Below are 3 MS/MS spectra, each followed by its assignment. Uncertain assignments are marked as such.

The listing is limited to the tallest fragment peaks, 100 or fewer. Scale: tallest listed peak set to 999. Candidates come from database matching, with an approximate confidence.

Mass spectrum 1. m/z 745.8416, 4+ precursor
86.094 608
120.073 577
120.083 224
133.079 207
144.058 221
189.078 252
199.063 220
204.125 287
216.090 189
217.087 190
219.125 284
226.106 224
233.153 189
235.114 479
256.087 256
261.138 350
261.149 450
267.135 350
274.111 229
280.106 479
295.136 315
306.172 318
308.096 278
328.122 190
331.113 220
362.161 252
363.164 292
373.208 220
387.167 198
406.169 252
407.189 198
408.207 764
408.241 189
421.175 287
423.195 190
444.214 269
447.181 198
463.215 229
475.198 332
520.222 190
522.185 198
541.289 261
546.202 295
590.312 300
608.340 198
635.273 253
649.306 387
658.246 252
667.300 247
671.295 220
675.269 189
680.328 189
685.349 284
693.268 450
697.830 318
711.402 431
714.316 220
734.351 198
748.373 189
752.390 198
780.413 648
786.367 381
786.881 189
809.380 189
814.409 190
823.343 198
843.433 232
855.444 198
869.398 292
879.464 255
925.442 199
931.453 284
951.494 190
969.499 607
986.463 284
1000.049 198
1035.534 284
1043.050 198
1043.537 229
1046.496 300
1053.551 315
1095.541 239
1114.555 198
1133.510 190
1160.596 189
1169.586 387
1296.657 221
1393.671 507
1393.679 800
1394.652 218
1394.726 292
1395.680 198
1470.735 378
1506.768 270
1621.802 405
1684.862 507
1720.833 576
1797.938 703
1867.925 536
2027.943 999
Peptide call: DTGGSQFFLC[Carbamidomethyl]FVDLPHLDGEHTVFGK[Carbamidomethyl] (prob. 25%); alternatively none of these (prob. 75%)
Peak labels:
- 86.094: L/I immonium
- 120.083: F immonium
- 373.208: y6^2
- 608.340: y5
- 675.269: b7-H2O
- 931.453: y8
- 1046.496: y9
- 1296.657: y11
- 1393.679: y12
- 1506.768: y13
- 1621.802: y14
- 1720.833: y15
- 1867.925: y16
- 2027.943: y17

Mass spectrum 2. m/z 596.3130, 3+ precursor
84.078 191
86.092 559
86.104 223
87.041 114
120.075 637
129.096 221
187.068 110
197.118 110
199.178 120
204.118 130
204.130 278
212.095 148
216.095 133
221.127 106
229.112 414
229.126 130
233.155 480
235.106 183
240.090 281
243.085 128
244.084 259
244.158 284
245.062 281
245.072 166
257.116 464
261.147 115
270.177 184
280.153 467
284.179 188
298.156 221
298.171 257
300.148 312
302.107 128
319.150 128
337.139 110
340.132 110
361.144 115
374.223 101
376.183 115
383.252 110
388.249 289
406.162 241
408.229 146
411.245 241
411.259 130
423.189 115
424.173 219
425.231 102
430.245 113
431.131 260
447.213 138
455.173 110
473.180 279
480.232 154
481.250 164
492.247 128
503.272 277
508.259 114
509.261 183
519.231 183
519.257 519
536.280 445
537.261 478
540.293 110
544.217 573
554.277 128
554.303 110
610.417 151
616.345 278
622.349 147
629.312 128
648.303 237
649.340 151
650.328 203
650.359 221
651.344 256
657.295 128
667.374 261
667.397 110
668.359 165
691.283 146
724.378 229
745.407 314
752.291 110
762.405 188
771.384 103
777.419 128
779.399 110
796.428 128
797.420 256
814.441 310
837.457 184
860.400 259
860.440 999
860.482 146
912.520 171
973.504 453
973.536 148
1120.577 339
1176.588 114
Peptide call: [Carbamidomethyl]-QAPSIIFIDEIDAIGK (prob. 25%); alternatively none of these (prob. 75%)
Peak labels:
- 204.130: y2
- 229.126: a2
- 376.183: internal-FID
- 388.249: y4
- 411.259: internal-PSII
- 423.189: b4-H2O
- 424.173: b4-NH3
- 503.272: y5
- 536.280: b5-H2O
- 537.261: b5-NH3
- 554.303: b5
- 650.359: b6-NH3
- 667.374: b6
- 745.407: y7
- 796.428: b7-H2O
- 797.420: b7-NH3
- 814.441: b7
- 860.440: y8
- 973.536: y9
- 1120.577: y10

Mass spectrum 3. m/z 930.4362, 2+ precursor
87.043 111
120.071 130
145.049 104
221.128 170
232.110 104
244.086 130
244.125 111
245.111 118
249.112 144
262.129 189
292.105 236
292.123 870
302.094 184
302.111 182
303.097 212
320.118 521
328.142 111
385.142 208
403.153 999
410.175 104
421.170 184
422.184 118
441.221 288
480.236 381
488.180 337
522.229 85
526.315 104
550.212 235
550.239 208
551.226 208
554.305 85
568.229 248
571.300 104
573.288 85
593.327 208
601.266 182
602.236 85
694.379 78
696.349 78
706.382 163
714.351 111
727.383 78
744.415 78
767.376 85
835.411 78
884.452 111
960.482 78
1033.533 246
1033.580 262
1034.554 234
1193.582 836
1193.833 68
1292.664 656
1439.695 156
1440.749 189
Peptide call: [Carbamidomethyl]-DFTFVC[Carbamidomethyl]PTEIIAFDK (prob. 30%); alternatively D[Carbamidomethyl]FTFVC[Carbamidomethyl]PTEIIAFDK (prob. 10%); alternatively none of these (prob. 60%)
Peak labels (best match):
- 244.125: y2-H2O
- 245.111: y2-NH3
- 302.111: b2-H2O
- 320.118: b2
- 403.153: b3-H2O
- 421.170: b3
- 488.180: internal-C[Carbamidomethyl]PTE
- 550.239: b4-H2O
- 568.229: b4
- 593.327: y5
- 835.411: y14-H2O^2
- 1193.582: y10
- 1292.664: y11

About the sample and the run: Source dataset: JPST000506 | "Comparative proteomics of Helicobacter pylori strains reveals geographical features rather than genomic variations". Recorded for this sample: organism: Helicobacter pylori. Proteolytic enzyme: trypsin.